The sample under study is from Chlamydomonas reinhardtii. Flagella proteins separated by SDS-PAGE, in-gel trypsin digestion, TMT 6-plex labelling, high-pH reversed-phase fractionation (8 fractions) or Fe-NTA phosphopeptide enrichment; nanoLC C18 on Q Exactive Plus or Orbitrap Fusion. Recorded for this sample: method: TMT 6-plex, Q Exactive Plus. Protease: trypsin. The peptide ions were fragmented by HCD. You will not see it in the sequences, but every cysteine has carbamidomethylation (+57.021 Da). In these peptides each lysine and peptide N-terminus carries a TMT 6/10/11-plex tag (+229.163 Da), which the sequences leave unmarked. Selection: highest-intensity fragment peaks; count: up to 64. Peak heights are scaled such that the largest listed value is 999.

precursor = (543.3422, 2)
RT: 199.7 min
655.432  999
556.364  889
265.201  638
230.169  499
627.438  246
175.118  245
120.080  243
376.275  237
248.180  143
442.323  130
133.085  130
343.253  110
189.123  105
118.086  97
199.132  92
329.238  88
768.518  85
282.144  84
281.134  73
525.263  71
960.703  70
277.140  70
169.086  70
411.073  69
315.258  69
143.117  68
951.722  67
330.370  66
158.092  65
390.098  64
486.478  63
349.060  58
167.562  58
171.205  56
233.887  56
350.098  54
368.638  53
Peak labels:
118.086: y1 +V
189.123: y2 +A
343.253: b1 +I
442.323: b2 +V
556.364: b3 +N
655.432: b4 +V
768.518: b5 +L
315.258: a1
627.438: a4
230.169: whole tag
Proposed peptide: IVNVLEAV 0.99
Modified residues: only the fixed ones; Molecular formula: C47[13C]4H89N10[15N]O14; Bond coverage: 7 of 7; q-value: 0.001; From protein: 5'-nucleotidase (CHLRE_03g180450v5, A0A2K3DXP6); Measured neutral mass: 1084.670 Da; Stretches of unproven order: none